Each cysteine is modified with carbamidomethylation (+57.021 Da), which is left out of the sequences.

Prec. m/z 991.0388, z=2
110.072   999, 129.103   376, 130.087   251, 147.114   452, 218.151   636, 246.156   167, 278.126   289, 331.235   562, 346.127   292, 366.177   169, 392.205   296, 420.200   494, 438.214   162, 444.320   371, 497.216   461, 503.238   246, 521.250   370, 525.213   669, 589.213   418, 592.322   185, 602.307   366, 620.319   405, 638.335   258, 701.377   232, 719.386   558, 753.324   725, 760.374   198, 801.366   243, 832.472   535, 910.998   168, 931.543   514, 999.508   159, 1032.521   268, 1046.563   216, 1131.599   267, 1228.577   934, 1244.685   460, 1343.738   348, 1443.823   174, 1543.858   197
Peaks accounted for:
110.072	imm. H
129.103	y1-H2O
130.087	y1-NH3
147.114	y1
218.151	y2
331.235	y3
346.127	int TED
420.200	b5-H2O
438.214	b5
444.320	y4
521.250	b6-H2O
620.319	b7-H2O
638.335	b7
719.386	b8-H2O
760.374	b15-H2O²⁺
832.472	b9-H2O
910.998	y17-H2O²⁺
931.543	b10-H2O
1032.521	y9
1046.563	b11-H2O
1131.599	y10
1244.685	y11
1343.738	y12
1543.858	y14
Peptide candidates:
* AATGHTVVLVDQTEDILAK	0.99
Modified residues: none; Elemental formula: C86H145N23O30; Calculated mass: 1980.0528 Da; Share of listed intensity explained: 62%; Bonds covered: 9 of 18; From protein: Hydroxyacyl-coenzyme A dehydrogenase, mitochondrial (HADH, Q16836); Location: 47-65; Species: Homo sapiens; Measured neutral mass: 1980.063 Da

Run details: The sample comes from Homo sapiens. The sample: clinical group: histologically normal; time: adult; material: liver; extract: basic reversed-phase peptide fractionation; method: basic reversed-phase fractionation, LTQ Orbitrap Velos; fraction: 03. Spectra were acquired by HCD fragmentation.